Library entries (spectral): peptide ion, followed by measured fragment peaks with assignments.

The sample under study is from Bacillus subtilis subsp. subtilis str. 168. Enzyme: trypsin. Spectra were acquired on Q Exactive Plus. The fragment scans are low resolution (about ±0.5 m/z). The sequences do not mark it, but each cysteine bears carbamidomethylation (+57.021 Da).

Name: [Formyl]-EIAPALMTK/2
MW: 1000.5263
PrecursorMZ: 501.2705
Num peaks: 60
151.1 11
175.2 25
177.1 32
191.1 16
194.9 13
225.1 13
230.2 22
233.1 19
235.1 13
239.1 19
242.7 15
248.3 29
250.2 38
251.2 63
253.1 22 b2-18
270.9 234 b2
279.2 48
329.1 34
330.7 59
335.5 50
342.0 422 b3
366.2 38
371.1 59
380.9 56
419.6 62
422.8 38
443.2 48
455.1 32
456.0 51
457.2 33
459.4 29
465.5 44
509.9 18
545.6 25
546.6 18
563.2 21 y5
564.4 54
565.5 12
602.3 20
603.1 25
605.1 13
623.2 47 b6
642.4 34
645.7 71
660.5 999 y6
661.7 10 y6 13C
663.6 13
670.4 29
709.3 18
713.2 30
731.3 235 y7
741.2 31
754.0 55
760.5 53
761.5 13
781.4 15
825.3 27
854.6 18
855.5 43 b8
869.5 13
Match probability: 90%

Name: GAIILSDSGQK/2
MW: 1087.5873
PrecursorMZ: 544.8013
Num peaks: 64
175.1 36
195.2 52
197.0 64
199.1 23
223.1 73
225.1 70
229.2 19
231.1 28
242.0 215 b3
246.2 20
251.1 148
262.0 35
286.2 46
301.1 35
311.9 36
317.4 32
323.9 33
327.2 107 a4
332.1 71 y3
355.2 317 b4
379.8 78
380.4 105
414.2 76
419.2 185 y4
424.1 95 y8(2+)
440.3 126 a5
468.2 741 b5
469.5 82
470.2 96
478.4 152
480.8 77 y9(2+)
517.6 433
518.5 117
590.4 29
600.2 42
603.2 78 y6-18
604.3 118 y6-17
621.2 999 y6
622.2 105 y6 13C
652.2 54 b7-18
661.3 59
669.8 42
670.7 36
716.4 106
717.6 150
734.4 958 y7
735.3 65 y7 13C
757.2 58 b8
758.6 160
759.5 133
760.6 76
814.1 40
829.4 56 y8-18
830.4 48
845.3 91
846.4 188
847.4 400 y8
859.6 39
884.3 33
917.5 22
942.5 165 b10
943.3 36 b10 13C
955.5 28
956.5 32
Match probability: 99%

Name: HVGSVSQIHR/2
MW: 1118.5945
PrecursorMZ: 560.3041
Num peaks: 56
164.2 32
175.1 32 y1
193.1 30
209.2 135 a2
210.7 20
211.4 26
221.1 28
223.2 19
231.2 16
233.1 29
237.1 231 b2
238.1 36
239.0 112
244.3 35
247.2 27
249.1 19
251.1 41
267.2 162
276.3 62 b3-18
292.2 95
300.2 22
310.2 222
312.3 23 y2
322.3 29
362.2 38
368.2 47
379.3 50
395.6 43
396.4 104
397.3 148
407.2 49
414.1 62 y7(2+)
442.6 27
480.3 40 b5
492.0 101 y9(2+)
498.4 77
506.5 47
507.3 35
516.5 51
524.3 609
525.4 112
640.4 123 y5
641.5 22 y5 13C
739.5 59 y6
740.5 18 y6 13C
790.8 20
808.5 45
826.7 55 y7
865.5 56 y8-18
866.6 19
883.6 999 y8
884.7 340 y8 13C
945.7 71 b9
946.7 10 b9 13C
982.7 83 y9
983.7 27 y9 13C
Match probability: 99%

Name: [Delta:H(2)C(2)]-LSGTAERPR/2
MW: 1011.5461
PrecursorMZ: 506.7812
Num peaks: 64
157.2 38 y1-18
175.0 170 y1
176.1 36
181.1 45
195.1 78
199.1 207 a2
200.2 36
212.0 81
214.8 51
227.1 144 b2
228.1 38
254.2 245 y2-18
255.2 79
266.1 128 b3-18
272.2 563 y2
284.2 80 b3
314.7 121 y5(2+)
318.3 112
319.3 174
320.3 126
365.5 160 y6(2+)
367.2 229 b4-18
368.3 160
385.2 125 b4
411.3 229
428.3 999 y3
437.2 554 y8(2+)
438.0 358
441.6 274
450.4 450
461.4 346
467.7 443
476.6 719
540.4 262 y4-17
541.4 137
557.3 149 y4
568.4 123
585.2 176 b6
586.3 117
611.4 397
612.5 104
628.5 184 y5
629.7 77
630.4 41
712.6 145
713.7 64
726.4 167
729.6 76 y6
741.4 237 b7
752.4 95
768.6 100
769.6 606
770.6 234
786.5 186 y7
787.5 79 y7 13C
838.5 180 b8
839.7 54 b8 13C
855.8 86
856.7 273
857.6 132
873.5 34 y8
882.6 88
883.6 46
969.6 94
Match probability: 90%